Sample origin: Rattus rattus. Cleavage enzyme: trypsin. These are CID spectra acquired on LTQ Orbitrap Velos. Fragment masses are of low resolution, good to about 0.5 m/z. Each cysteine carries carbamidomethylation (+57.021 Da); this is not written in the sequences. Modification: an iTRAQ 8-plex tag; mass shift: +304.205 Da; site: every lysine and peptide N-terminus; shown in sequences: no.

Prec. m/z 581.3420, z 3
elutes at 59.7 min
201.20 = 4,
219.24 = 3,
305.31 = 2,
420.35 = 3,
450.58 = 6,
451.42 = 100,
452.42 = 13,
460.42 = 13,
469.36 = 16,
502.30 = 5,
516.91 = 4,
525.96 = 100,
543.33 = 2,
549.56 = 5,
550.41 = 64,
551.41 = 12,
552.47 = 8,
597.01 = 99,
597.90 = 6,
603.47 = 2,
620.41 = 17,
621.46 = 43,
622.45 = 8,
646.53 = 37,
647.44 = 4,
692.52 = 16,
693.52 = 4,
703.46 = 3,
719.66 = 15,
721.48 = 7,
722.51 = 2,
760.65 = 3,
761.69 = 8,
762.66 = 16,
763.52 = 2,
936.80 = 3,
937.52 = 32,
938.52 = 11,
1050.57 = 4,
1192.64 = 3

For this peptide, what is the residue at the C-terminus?
Lysine, K.

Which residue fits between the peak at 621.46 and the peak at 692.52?
A gap of 71.06 fits alanine (A), residue mass 71.04.

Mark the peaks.
y1 = 451.42 | y2 = 550.41 | y3 = 621.46 | y4 = 692.52 | b1 = 420.35 | b3 = 620.41 | b4 = 721.48 | b6 = 937.52 | b6++ = 469.36 | b7 = 1050.57 | b7++ = 525.96 | b9 = 1192.64 | b9++ = 597.01 | b10++ = 646.53 | y3-H2O = 603.47 | b4-H2O = 703.46 | b6-H2O++ = 460.42 | b7-H2O++ = 516.91 | y1 iso1 = 452.42 | y2 iso1 = 551.41 | y3 iso1 = 622.45 | y4 iso1 = 693.52 | b4 iso1 = 722.51 | b6 iso1 = 938.52

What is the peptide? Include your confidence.
DTVTSELAAVK (99%)

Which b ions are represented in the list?
b1, b3, b4, b6, b7, b9 and b10.

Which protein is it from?
Mitogen-activated protein kinase kinase kinase kinase (Map4k2, A6HZG5, Rattus norvegicus), residues 35 to 45.

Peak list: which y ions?
y1, y2, y3 and y4.